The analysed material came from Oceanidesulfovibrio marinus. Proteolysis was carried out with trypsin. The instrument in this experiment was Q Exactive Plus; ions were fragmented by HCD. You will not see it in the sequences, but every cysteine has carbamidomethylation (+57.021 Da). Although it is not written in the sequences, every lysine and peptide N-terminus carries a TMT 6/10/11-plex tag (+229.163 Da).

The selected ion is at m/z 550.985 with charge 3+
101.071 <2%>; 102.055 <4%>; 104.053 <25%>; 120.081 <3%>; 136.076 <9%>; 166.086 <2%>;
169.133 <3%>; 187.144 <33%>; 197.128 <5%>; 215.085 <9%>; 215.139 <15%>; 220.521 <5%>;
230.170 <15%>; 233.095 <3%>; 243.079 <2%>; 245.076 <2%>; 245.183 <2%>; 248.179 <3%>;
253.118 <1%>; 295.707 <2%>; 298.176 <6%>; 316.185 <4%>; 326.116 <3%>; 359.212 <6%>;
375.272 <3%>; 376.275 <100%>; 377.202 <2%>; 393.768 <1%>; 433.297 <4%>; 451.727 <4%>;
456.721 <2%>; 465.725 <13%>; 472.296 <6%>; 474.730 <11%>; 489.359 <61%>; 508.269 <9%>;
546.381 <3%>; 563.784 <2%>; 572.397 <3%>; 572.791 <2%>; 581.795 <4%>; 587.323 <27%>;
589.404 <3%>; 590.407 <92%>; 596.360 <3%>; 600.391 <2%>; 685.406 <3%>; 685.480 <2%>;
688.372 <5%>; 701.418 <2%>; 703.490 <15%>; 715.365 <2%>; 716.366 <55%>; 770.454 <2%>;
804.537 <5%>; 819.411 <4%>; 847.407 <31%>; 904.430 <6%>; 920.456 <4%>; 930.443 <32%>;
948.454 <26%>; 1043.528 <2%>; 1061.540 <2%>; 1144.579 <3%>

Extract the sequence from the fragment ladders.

The precursor at m/z 550.985 with charge 3+ has a neutral mass of 1649.933 Da.

y series, C-terminal residue first, counted from water plus a proton (19.018):
y1 376.275: +357.257 = K(+229.16)
y2 489.359: +113.084 = L/I
y3 590.407: +101.048 = T
y4 703.490: +113.083 = L/I
y5 804.537: +101.047 = T
Subtract the last y ion from the whole peptide (MH+): 846.40 = residues left unassigned

b ladder, read from the N-terminal end, beginning with a proton (1.007):
b1 359.212: +358.205 = E with the terminal +229.16
b2 472.296: +113.084 = L/I
b3 587.323: +115.027 = D
b4 716.366: +129.043 = E
b5 847.407: +131.041 = M
b6 948.454: +101.047 = T
b7 1061.540: +113.086 = L/I
From the end of the b ladder to the whole peptide (MH+, less water): 571.39 = residues left unassigned

The matched peptide is ELDEMTITLK, calculated mass 1649.932 Da. The steps do not tell L from I, so the letters chosen there are not shown by the ladders.

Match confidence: firm, 99%
Peak identities: 376.28 -> y_1 | 489.36 -> y_2 | 245.18 -> y_2 2+ | 590.41 -> y_3 | 295.71 -> y_3 2+ | 703.49 -> y_4 | 804.54 -> y_5 | 359.21 -> b_1 | 472.30 -> b_2 | 587.32 -> b_3 | 716.37 -> b_4 | 847.41 -> b_5 | 948.45 -> b_6 | 1061.54 -> b_7 | 572.40 -> y_3-H2O | 685.48 -> y_4-H2O | 393.77 -> y_5-H2O 2+ | 930.44 -> b_6-H2O | 1043.53 -> b_7-H2O | 1144.58 -> b_8-H2O | 688.37 -> a_4 | 819.41 -> a_5 | 920.46 -> a_6 | 187.14 -> internal TI-CO | 197.13 -> internal TI-H2O | 215.09 -> internal MT-H2O | 215.14 -> internal TI | 233.10 -> internal MT | 245.08 -> internal DE | 298.18 -> internal TIT-H2O | 316.19 -> internal TIT | 102.06 -> immonium E | 104.05 -> immonium M | 230.17 -> tag ion